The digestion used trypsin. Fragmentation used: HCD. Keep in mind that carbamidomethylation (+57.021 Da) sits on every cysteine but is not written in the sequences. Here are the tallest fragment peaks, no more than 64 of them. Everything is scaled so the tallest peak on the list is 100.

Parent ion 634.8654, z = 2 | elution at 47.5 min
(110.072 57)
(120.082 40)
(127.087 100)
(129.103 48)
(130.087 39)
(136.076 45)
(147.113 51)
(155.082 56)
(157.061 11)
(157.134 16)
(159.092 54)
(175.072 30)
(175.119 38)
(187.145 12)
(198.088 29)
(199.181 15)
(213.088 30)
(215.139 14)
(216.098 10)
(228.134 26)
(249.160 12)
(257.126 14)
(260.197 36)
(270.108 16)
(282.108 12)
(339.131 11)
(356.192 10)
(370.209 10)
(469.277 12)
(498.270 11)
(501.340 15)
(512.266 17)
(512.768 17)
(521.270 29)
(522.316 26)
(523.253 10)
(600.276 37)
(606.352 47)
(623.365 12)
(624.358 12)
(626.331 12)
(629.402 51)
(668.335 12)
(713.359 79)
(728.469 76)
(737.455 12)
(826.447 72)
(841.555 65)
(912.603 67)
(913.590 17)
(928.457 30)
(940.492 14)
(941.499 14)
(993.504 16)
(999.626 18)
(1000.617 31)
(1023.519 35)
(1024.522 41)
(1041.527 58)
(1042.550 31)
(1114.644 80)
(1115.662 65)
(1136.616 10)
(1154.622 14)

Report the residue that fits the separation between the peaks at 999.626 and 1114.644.
Subtraction gives 115.018, which matches the residue mass of asparagine (N) with deamidation (115.027).

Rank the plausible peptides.
GPN(deam)SALVQQLIK
Probability: 99%
Alternative assignments: none found

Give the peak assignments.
[(127.087, "a2"), (1114.644, "y10"), (728.469, "y6"), (912.603, "y8"), (841.555, "y7"), (155.082, "b2"), (147.113, "y1"), (629.402, "y5"), (129.103, "y1-H2O"), (606.352, "y11 2+"), (130.087, "y1-NH3"), (260.197, "y2"), (999.626, "y9"), (270.108, "b3"), (501.340, "y4"), (469.277, "int. LVQQ"), (339.131, "b4-H2O"), (523.253, "b6-H2O"), (370.209, "int. QQL"), (356.192, "int. VQQ")]

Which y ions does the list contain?
y1, y2, y4, y5, y6, y7, y8, y9, y10 and y11.

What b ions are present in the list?
b2 and b3.

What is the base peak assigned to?
m/z 127.087 is a2: the first 2 residues (GP), charge 1+, minus CO.